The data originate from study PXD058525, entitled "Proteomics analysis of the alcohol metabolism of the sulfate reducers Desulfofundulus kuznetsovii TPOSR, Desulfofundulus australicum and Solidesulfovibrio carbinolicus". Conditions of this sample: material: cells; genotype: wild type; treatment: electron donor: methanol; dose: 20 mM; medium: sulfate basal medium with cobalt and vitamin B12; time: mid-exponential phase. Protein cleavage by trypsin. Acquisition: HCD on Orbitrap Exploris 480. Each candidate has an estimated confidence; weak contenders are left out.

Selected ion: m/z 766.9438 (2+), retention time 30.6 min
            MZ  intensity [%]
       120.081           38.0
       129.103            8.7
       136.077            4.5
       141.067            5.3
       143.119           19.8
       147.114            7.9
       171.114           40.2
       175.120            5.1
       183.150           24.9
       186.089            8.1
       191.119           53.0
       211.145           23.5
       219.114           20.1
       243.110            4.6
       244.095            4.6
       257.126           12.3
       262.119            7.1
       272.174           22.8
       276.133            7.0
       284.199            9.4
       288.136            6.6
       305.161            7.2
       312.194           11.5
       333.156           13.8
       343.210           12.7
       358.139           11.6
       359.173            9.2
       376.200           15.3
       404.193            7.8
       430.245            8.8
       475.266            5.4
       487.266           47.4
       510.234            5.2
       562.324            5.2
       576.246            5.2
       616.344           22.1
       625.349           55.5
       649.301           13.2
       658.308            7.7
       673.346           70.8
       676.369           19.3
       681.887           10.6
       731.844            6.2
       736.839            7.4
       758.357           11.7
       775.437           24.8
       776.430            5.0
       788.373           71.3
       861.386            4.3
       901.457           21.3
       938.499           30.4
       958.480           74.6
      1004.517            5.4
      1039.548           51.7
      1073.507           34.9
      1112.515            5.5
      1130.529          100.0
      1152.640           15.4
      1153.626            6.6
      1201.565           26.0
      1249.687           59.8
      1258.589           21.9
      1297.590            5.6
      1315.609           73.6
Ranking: {"AVLPLTYVNSSAAVK": "99%"}
Molecular formula: C70H117N17O21
Calculated mass: 1531.8610 Da
Explained intensity: 29%
Cleavages seen: 9 of 14
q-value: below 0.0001
Protein match: Quinolinate synthase (C3Y92_08320, A0A4P6HK20)
Neutral mass: 1531.873 Da
Stretches of unproven order: A1-V2, S10-V14
What each peak is:
ion	m/z
y1-H2O	129.103
imm Y	136.077
a2	143.119
y1	147.114
b2	171.114
b3	284.199
int(PLT)	312.194
y6	562.324
y12-H2O++	616.344
y12++	625.349
y7	676.369
y13++	681.887
y8	775.437
y9	938.499
y10	1039.548
y11	1152.640
y12	1249.687
Probably co-isolated: AFGGAGDGLDWGSAPR, 2+, precursor 767.36. Ions: y1 175.120, b2 219.114, y2 272.174, b4 333.156, y3 343.210, b5 404.193, y4 430.245, y5 487.266, b7 576.246, y6 673.346, y7 788.373, y8 901.457, y9 958.480, y10 1073.507, y11 1130.529, y12 1201.565, y13 1258.589, y14 1315.609